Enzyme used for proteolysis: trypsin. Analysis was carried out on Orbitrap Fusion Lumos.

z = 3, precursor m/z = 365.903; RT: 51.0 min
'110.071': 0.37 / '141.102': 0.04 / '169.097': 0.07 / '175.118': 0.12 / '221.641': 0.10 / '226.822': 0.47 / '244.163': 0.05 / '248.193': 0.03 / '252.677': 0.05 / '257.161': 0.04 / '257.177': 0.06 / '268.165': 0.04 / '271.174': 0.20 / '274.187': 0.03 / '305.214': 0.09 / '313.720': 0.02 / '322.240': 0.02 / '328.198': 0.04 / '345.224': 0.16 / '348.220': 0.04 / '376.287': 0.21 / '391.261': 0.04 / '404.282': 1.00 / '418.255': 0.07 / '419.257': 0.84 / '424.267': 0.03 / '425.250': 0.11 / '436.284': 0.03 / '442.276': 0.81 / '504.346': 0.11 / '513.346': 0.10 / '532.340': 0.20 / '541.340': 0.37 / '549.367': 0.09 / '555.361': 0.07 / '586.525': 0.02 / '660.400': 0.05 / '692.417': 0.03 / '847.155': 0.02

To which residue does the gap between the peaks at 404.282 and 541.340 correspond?
The separation is 137.058, consistent with histidine (H) at residue mass 137.059.

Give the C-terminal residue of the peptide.
Arginine (R).

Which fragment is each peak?
110.071 H immonium; 141.102 int(PA-CO); 169.097 int(PA); 175.118 y1; 221.641 y4++; 257.161 y2-NH3; 268.165 int(PAV); 271.174 b2++; 274.187 y2; 305.214 cleaved tag; 328.198 y3-NH3; 345.224 y3; 376.287 a1; 404.282 b1; 424.267 y4-H2O; 425.250 y4-NH3; 442.276 y4; 513.346 a2; 541.340 b2; 555.361 y5; 692.417 y6

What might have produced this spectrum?
(tmtpro)-VHLPAVR, probability 99%

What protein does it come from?
HEAT repeat domain-containing protein (Bd2686, Q6MJT2), residues 203 to 209.

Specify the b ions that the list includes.
b1 and b2.